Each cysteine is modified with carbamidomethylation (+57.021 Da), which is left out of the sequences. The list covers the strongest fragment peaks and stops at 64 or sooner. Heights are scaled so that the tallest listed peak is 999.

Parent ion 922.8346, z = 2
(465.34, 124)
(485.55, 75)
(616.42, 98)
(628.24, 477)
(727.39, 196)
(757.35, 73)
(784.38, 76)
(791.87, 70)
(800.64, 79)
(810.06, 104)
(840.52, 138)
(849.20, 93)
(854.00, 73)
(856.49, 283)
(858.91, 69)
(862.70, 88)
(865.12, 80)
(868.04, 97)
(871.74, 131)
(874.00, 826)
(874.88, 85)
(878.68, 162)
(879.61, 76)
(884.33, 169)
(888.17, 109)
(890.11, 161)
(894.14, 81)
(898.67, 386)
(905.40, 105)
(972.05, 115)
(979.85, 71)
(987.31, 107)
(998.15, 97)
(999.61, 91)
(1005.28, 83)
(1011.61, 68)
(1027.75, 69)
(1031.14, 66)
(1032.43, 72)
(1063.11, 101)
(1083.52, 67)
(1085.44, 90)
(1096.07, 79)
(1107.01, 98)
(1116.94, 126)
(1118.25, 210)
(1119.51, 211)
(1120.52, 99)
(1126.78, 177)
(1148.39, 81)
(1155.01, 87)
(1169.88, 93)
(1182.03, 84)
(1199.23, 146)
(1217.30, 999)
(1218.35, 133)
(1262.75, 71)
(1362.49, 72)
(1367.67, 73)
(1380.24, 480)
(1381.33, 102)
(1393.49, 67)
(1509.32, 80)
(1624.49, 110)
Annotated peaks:
628.24	y5
727.39	y6 +V
888.17	b7
1118.25	b9 +TE
1217.30	b10 +V
1380.24	b11 +Y
1509.32	b12 +E
1624.49	b13 +D
1119.51	b10-H3PO4
1199.23	b10-H2O
1362.49	b11-H2O
874.00	precursor-H3PO4(2+)
1120.52	b10-H3PO4 iso1
1218.35	b10 iso1
1381.33	b11 iso1
Top hit: TFDELS(ph)DTEVYEDSD, 90%
Chemical formula: C74H106N15O38P
Theoretical neutral mass: 1843.6561 Da
Error: -0.8 ppm
Explained intensity: 45%
Bond coverage: 6 of 14
Protein: Eukaryotic peptide chain release factor subunit 1-2 (ERF1-2, Q9LPV8)
Protein positions: 420-434
Taxon: Arabidopsis thaliana
Measured neutral mass: 1843.655 Da
Order taken from the database: T1-D7, T8-E9, S14-D15

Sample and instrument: Source species: Arabidopsis thaliana. The sample: material: guard cell protoplasts; extract: phosphopeptides (HAMMOC enrichment). The proteins had been digested by trypsin. MS/MS acquired on LTQ Orbitrap. Low-resolution MS/MS; allow 0.5 m/z on fragment masses.